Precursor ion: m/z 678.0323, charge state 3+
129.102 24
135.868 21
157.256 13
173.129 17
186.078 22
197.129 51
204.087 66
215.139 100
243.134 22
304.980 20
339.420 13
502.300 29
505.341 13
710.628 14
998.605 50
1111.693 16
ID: EIAGSDNPHLGLLNVVVER
Confidence in the match: 0.60
Observed mass: 2031.075 Da
Ion assignments: 215.139 a2, 243.134 b2, 502.300 y4, 998.605 y9, 1111.693 y10

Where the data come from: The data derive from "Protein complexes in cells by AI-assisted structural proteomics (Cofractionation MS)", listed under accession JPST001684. This sample is of Bacillus subtilis subsp. subtilis str. 168 origin. Conditions of this sample: strain: 168. Protease: trypsin. Which instrument? Q Exactive.